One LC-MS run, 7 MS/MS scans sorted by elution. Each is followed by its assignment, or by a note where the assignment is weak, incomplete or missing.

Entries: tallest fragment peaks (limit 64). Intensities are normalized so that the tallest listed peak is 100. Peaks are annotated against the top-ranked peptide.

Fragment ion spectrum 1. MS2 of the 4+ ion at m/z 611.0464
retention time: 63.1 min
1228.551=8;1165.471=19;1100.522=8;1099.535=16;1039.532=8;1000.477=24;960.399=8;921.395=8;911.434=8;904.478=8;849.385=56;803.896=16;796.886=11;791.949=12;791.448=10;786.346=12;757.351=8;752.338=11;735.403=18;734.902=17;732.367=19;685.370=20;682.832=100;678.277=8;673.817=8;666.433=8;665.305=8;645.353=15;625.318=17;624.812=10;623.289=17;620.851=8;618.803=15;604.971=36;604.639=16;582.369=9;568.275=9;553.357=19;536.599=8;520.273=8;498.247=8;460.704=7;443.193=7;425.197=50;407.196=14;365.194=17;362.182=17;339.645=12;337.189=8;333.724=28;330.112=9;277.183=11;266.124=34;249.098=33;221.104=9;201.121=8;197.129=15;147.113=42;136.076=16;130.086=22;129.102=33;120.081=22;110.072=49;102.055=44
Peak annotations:
  147.113 y1+ +K
  407.196 y3+ +ME
  623.289 y5+ +CI
  752.338 y6+ +E
  849.385 y7+ +P
  425.197 y7++
  266.124 b3+ +GAH
  365.194 b4+ +V
  625.318 b12++
  682.832 b13++ +D
  732.367 b14++ +V
  796.886 b15++ +E
  129.102 y1-H2O+
  130.086 y1-NH3+
  201.121 int. VT
  330.112 int. PEC
  443.193 int. PECI
  102.055 imm E
  110.072 imm H
Call: GAHVTINARAEEDVEPECIMEK
Reliability: probable, 90%
Monoisotopic mass: 2440.1363 Da
Explained intensity: 48%
Cleavages seen: 10 of 21
Protein's organism: Mus musculus

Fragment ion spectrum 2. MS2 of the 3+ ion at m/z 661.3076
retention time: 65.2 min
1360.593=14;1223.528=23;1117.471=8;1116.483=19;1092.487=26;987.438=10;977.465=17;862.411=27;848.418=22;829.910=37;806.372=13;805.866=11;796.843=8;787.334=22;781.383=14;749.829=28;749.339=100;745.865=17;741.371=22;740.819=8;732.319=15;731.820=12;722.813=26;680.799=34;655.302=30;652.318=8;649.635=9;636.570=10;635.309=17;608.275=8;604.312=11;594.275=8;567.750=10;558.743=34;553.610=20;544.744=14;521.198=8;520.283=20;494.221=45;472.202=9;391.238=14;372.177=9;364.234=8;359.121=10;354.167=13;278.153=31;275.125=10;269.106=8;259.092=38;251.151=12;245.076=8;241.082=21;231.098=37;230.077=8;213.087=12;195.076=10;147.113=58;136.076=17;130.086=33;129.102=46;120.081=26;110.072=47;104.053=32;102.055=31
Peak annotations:
  147.113 y1+ +K
  278.153 y2+ +M
  391.238 y3+ +L
  520.283 y4+ +E
  635.309 y5+ +D
  848.418 y7+ +VN
  977.465 y8+ +E
  1092.487 y9+ +D
  1223.528 y10+ +M
  1360.593 y11+ +H
  680.799 y11++
  805.866 y13++ +IH
  862.411 y14++ +L
  259.092 b2+ +EE
  372.177 b3+ +L
  567.750 b9++
  731.820 b12++ +VND
  129.102 y1-H2O+
  130.086 y1-NH3+
  732.319 y6-NH3+
  740.819 y12-NH3++
  241.082 b2-H2O+
  354.167 b3-H2O+
  604.312 b5-H2O+
  741.371 b6-H2O+
  987.438 b8-H2O+
  494.221 b8-H2O++
  1116.483 b9-H2O+
  558.743 b9-H2O++
  608.275 b10-H2O++
  722.813 b12-H2O++
  787.334 b13-H2O++
  102.055 a1+
  231.098 a2+
  655.302 precursor-H2O+++
  230.077 int. ND
  245.076 int. DE
  251.151 int. IH
  269.106 int. HM
  275.125 int. HH
  359.121 int. NDE
  364.234 int. LIH
  472.202 int. NDEL
  104.053 imm M
  110.072 imm H
  806.372 y13++ 13C
Call: EELIHHMDEVNDELMK
Reliability: secure, 99%
Monoisotopic mass: 1980.8921 Da
Explained intensity: 73%
Cleavages seen: 12 of 15
Protein's organism: Mus musculus

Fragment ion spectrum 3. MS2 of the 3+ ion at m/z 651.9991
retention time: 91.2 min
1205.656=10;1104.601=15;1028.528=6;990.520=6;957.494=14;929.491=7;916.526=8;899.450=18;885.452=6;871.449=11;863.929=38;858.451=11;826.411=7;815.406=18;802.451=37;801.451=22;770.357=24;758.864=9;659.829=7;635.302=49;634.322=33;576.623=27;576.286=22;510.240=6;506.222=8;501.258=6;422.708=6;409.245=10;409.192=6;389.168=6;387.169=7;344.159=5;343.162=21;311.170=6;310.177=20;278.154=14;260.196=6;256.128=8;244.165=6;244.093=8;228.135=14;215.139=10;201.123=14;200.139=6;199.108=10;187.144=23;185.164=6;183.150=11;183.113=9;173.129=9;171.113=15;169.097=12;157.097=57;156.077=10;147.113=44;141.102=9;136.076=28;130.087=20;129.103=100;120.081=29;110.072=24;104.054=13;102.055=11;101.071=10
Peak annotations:
  147.113 y1+ +K
  278.154 y2+ +M
  409.192 y3+ +M
  510.240 y4+ +T
  770.357 y6+ +PY
  758.864 y11++
  815.406 y12++ +L
  863.929 y13++ +P
  576.286 y13+++
  899.450 y14++ +A
  157.097 b2+ +GV
  228.135 b3+ +A
  130.087 y1-NH3+
  129.103 a2+
  200.139 a3+
  506.222 int. W(+15.99)M(+15.99)R
  101.071 imm Q
  104.054 imm M
  136.076 imm Y
  576.623 y13+++ 13C
Call: GVAPLW(+15.99)M(+15.99)RQIPYTMMK
Reliability: secure, 98%
Monoisotopic mass: 1952.9675 Da
Explained intensity: 46%
Cleavages seen: 9 of 15
Protein's organism: Mus musculus

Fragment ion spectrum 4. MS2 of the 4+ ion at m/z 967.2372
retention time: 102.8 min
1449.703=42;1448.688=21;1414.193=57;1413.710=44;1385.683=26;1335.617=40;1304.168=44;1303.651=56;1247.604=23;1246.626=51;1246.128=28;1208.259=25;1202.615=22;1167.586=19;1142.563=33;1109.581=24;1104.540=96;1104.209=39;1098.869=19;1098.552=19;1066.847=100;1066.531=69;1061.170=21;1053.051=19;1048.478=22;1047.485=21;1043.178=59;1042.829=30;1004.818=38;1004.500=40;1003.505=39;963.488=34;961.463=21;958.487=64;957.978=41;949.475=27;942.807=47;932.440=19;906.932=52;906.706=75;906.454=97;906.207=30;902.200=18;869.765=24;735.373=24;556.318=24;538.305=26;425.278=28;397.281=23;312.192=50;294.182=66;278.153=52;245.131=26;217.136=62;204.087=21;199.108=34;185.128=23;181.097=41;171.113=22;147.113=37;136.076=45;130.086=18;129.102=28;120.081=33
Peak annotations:
  147.113 y1+ +K
  278.153 y2+ +M
  735.373 y7+
  1003.505 y19++
  1053.051 y20++ +V
  1109.581 y21++ +L
  1202.615 y23++ +AD
  1246.128 y24++ +S
  1303.651 y25++ +D
  1413.710 y27++ +GY
  942.807 y27+++
  1004.500 y29+++ +NA
  1042.829 y30+++ +D
  1066.531 y31+++ +A
  1104.209 y32+++ +I
  906.207 y35++++ +PTI
  245.131 b2+ +ML
  556.318 b5+ +PTI
  129.102 y1-H2O+
  130.086 y1-NH3+
  1448.688 y14-H2O+
  1449.703 y14-NH3+
  538.305 b5-H2O+
  217.136 a2+
  294.182 int. LPT-H2O
  312.192 int. LPT
  425.278 int. LPTI
  136.076 imm Y
  906.454 y35++++ 13C
  906.706 y35++++ 13C2
  1104.540 y32+++ 13C
  1246.626 y24++ 13C
Call: MLPTIIADNAGYDSADLVAQLRAAHSEGHITAGLDMK
Reliability: probable, 90%
Monoisotopic mass: 3864.9139 Da
Explained intensity: 56%
Cleavages seen: 15 of 36
Protein's organism: Mus musculus

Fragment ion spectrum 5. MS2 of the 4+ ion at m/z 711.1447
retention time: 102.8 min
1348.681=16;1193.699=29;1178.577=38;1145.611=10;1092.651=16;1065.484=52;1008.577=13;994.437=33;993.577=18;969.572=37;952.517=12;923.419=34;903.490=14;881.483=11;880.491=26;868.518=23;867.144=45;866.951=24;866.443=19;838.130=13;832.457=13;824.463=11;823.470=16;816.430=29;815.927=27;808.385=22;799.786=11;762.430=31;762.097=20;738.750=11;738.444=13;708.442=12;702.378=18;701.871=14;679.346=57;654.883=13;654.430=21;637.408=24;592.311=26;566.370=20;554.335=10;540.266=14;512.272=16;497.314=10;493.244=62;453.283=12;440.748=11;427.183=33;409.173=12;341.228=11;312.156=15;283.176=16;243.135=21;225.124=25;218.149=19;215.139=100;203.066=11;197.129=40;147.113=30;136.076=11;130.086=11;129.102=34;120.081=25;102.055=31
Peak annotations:
  147.113 y1+ +K
  218.149 y2+ +A
  493.244 y5+ +GSM
  592.311 y6+ +V
  679.346 y7+ +S
  808.385 y8+ +E
  923.419 y9+ +D
  994.437 y10+ +A
  1065.484 y11+ +A
  1178.577 y12+ +L
  1348.681 y14+ +GI
  815.927 y17++ +PGK
  866.443 y18++ +T
  762.097 y23+++
  799.786 y24+++ +I
  838.130 y25+++ +D
  867.144 y26+++ +S
  243.135 b2+ +EL
  654.883 b12++
  129.102 y1-H2O+
  130.086 y1-NH3+
  225.124 b2-H2O+
  312.156 b3-H2O+
  427.183 b4-H2O+
  540.266 b5-H2O+
  880.491 b8-H2O+
  881.483 b8-NH3+
  440.748 b8-H2O++
  993.577 b9-H2O+
  1092.651 b10-H2O+
  1193.699 b11-H2O+
  738.444 b14-H2O++
  823.470 b16-H2O++
  1008.577 b20-H2O++
  102.055 a1+
  215.139 a2+
  203.066 int. SD
  283.176 int. PGK
  341.228 int. ALR
  453.283 int. PGKGI
  566.370 int. PGKGIL
  762.430 y23+++ 13C
  816.430 y17++ 13C
  866.951 y18++ 13C
Call: ELSDIALRIVTPGKGILAADESVGSMAK
Reliability: secure, 99%
Monoisotopic mass: 2840.5317 Da
Explained intensity: 77%
Cleavages seen: 18 of 27
Protein's organism: Mus musculus

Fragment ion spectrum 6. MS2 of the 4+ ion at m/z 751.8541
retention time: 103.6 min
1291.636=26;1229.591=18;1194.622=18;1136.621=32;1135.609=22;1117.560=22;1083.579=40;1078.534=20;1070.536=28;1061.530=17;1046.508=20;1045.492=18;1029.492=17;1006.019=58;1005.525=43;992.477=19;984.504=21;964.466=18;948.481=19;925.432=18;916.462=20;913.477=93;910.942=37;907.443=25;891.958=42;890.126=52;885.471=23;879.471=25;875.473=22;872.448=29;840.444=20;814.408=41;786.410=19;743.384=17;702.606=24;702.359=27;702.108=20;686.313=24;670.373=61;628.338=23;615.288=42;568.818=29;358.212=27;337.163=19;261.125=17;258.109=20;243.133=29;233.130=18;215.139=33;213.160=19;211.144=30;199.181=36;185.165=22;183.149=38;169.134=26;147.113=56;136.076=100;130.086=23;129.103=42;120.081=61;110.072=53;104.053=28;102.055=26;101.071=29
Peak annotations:
  147.113 y1+ +K
  615.288 y5+
  686.313 y6+ +A
  1045.492 y9+ +DLM
  910.942 y16++
  992.477 y17++ +Y
  129.103 y1-H2O+
  130.086 y1-NH3+
  199.181 a2+
  102.055 imm E
  104.053 imm M
  136.076 imm Y
Call: LISWYDNEYGYSNRVVDLMAYM(+15.99)ASK
Reliability: uncertain, 60%

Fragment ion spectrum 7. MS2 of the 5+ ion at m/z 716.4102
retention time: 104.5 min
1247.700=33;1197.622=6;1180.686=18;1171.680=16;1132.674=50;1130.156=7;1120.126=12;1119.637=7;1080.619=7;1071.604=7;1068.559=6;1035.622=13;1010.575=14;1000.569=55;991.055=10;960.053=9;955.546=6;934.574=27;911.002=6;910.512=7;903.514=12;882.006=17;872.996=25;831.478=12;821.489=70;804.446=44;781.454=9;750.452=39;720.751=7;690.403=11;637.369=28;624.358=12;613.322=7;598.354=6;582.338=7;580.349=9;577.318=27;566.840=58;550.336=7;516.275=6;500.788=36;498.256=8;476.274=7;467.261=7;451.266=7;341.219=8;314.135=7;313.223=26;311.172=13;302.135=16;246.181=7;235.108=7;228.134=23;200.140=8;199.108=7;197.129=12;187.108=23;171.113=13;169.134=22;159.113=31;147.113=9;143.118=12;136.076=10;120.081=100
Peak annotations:
  147.113 y1+ +K
  246.181 y2+ +V
  476.274 y4+ +TE
  577.318 y5+ +T
  690.403 y6+ +I
  804.446 y7+ +N
  903.514 y8+ +V
  1000.569 y9+ +P
  500.788 y9++
  1071.604 y10+ +A
  171.113 b2+ +IG
  228.134 b3+ +G
  341.219 b4+ +I
  598.354 b7+ +GTV
  1080.619 b22++
  720.751 b22+++
  1130.156 b23++ +V
  1180.686 b24++ +T
  580.349 b7-H2O+
  1171.680 b24-H2O++
  143.118 a2+
  200.140 a3+
  313.223 a4+
  311.172 int. PVN
  120.081 imm F
Call: IGGIGTVPVGRVETGILRPGMVVTFAPVNITTEVK
Reliability: probable, 90%
Monoisotopic mass: 3577.0066 Da
Explained intensity: 43%
Cleavages seen: 16 of 34
Protein's organism: Mus musculus

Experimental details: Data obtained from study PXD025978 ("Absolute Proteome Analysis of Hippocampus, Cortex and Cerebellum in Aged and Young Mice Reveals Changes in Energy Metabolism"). The sample was prepared from Mus musculus. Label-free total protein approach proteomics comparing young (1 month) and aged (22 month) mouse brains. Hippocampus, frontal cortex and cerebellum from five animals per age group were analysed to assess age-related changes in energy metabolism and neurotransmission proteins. Recorded for this sample: strain: C57BL/10J; extract: SDS lysate, MED FASP LysC and trypsin digest. The protease here was trypsin. How were the spectra acquired? On Q Exactive HF, using HCD.